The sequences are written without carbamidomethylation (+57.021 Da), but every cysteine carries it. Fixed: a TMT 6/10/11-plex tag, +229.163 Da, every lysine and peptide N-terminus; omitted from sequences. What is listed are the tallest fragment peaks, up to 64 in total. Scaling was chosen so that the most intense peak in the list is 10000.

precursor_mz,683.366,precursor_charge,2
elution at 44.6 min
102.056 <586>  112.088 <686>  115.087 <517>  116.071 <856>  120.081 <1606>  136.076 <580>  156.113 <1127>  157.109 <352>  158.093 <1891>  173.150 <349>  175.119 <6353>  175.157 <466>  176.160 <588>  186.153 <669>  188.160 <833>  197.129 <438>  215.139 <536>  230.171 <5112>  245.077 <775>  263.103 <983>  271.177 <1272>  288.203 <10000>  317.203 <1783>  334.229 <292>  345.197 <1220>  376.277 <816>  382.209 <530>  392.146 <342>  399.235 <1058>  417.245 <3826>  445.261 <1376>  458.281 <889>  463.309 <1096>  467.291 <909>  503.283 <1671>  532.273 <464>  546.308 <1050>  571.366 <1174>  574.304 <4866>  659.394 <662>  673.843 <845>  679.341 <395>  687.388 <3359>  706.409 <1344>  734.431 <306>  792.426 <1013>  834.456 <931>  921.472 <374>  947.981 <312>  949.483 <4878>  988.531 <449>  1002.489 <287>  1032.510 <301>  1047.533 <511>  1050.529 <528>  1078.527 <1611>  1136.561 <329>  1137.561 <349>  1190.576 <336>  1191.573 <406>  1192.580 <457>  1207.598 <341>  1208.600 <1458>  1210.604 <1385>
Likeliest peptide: SQELFDEIR, 0.99
PTMs: only the fixed ones
Bond coverage: 8 of 8
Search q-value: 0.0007
Protein's organism: Mus musculus
Observed mass: 1364.717 Da
Fragment annotation: 288.203 is y2 | 175.119 is y1 | 230.171 is whole tag | 949.483 is b6 | 574.304 is b3 | 417.245 is y3 | 687.388 is b4 | 158.093 is y1-NH3 | 317.203 is b1 | 1078.527 is b7 | 120.081 is imm. F | 445.261 is b2 | 271.177 is y2-NH3 | 399.235 is y3-H2O | 546.308 is a3 | 792.426 is y6 | 263.103 is int(FD) | 834.456 is b5 | 245.077 is int(DE) | 112.088 is imm. R-NH3 | 659.394 is a4 | 102.056 is imm. E | 1050.529 is a7 | 532.273 is y4 | 679.341 is y5 | 921.472 is y7 | 157.109 is y1-H2O | 392.146 is int(FDE) | 1032.510 is y8-NH3

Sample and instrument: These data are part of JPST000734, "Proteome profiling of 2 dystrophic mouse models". Sample species: Mus musculus. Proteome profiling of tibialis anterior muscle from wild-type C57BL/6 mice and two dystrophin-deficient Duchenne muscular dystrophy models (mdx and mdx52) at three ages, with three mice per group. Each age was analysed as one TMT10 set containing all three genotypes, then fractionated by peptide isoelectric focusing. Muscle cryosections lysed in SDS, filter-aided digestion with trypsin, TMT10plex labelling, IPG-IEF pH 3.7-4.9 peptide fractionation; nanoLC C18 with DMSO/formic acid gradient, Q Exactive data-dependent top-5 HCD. Cleaved with trypsin. MS instrument: Q Exactive | fragmentation: HCD.